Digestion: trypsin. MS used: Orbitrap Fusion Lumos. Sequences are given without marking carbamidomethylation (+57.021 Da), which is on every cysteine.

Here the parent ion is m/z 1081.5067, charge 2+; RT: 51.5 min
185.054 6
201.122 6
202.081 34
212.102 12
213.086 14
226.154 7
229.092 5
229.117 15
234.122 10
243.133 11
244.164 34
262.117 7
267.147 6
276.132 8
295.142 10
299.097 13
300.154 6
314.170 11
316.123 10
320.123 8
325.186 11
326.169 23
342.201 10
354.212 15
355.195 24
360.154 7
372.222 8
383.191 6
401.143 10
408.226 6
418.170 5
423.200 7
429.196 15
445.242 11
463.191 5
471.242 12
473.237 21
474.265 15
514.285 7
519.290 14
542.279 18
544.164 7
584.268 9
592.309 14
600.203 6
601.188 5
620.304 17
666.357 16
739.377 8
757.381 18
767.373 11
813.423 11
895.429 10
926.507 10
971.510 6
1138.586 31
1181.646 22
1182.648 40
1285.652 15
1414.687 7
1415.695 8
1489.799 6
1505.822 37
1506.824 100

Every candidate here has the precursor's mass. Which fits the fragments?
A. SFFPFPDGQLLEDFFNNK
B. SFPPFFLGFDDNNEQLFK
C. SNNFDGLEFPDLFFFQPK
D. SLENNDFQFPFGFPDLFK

Candidate C, SNNFDGLEFPDLFFFQPK. The number of matched b and y ions is 0 for A, 0 for B, 12 for C and 1 for D.

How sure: 99%
Explained peaks: 244.164: y2+, 202.081: b2+, 1138.586: y9+, 355.195: y3-NH3+, 326.169: PDL internal, 473.237: FPDL internal, 620.304: PDLFF internal, 666.357: y5+, 354.212: y3-H2O+, 1285.652: y10+, 519.290: y4+, 299.097: b3-NH3+, 767.373: PDLFFF internal, 813.423: y6+, 316.123: b3+, 926.507: y7+, 320.123: FDG internal, 1415.695: y11+ M+1, 372.222: y3+, 1414.687: y11+, 360.154: FPD internal, 226.154: y2-H2O+, 423.200: FFQ internal, 300.154: GLE internal, 408.226: LFF internal, 185.054: b2-NH3+, 463.191: b4+